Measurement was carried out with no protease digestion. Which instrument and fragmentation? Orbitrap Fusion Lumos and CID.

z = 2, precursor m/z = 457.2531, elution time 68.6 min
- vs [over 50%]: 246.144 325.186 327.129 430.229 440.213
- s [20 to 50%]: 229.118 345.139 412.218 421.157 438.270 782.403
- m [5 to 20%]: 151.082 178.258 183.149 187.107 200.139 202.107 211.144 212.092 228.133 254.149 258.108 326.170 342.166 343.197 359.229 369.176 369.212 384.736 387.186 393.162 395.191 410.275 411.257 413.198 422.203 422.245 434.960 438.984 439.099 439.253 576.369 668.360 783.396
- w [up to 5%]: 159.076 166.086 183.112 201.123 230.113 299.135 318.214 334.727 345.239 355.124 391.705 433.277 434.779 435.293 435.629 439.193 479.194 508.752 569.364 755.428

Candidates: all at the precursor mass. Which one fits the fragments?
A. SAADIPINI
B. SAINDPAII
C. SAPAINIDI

Chosen: A (SAADIPINI). Matched b and y ion counts: 9 for A, 3 for B and 3 for C.

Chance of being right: 99%
Peak assignments: y2 246.14 | y3 359.23 | y5 569.36 | y7 755.43 | b2 159.08 | b3 230.11 | b4 345.14 | b7 668.36 | b8 782.40 | y2-H2O 228.13 | y2-NH3 229.12 | y4-H2O 438.27 | y4-NH3 439.25 | b4-H2O 327.13 | b5-H2O 440.21 | IP-CO internal 183.15 | IP internal 211.14 | AAD internal 258.11 | PIN internal 325.19 | DIP internal 326.17